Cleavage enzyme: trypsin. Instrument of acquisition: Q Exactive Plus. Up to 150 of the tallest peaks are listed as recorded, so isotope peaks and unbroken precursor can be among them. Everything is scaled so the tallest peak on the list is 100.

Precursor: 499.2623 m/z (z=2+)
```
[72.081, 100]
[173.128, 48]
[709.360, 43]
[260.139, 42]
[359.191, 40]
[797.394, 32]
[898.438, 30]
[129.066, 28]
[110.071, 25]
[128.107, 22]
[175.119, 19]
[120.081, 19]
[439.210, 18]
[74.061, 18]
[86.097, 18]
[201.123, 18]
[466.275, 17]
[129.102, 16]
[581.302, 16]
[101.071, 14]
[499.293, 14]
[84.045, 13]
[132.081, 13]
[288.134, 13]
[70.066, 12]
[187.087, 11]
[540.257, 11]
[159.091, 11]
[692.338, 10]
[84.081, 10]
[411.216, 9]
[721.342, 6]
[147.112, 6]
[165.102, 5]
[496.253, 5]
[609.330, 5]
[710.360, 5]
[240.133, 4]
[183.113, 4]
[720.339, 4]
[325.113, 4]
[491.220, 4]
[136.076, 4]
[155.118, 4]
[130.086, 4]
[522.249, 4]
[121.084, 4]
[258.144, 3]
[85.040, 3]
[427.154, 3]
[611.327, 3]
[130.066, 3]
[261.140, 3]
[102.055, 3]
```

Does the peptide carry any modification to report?
No reportable modification.

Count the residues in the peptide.
Its length is 9 residues.

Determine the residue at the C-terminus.
The residue is lysine (K).

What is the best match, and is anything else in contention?
VTGMLHPDK
Chance of being right: 99%

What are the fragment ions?
imm P = 70.066; imm V = 72.081; imm T = 74.061; imm K-NH3 = 84.081; imm L/I = 86.097; imm H = 110.071; y1-H2O = 129.102; y1-NH3 = 130.086; y1 = 147.112; a2 = 173.128; b2-H2O = 183.113; b2 = 201.123; b3-H2O = 240.133; b3 = 258.144; y3 = 359.191; int(GMLH) = 439.210; y4 = 496.253; y5 = 609.330; y7 = 797.394; y8 = 898.438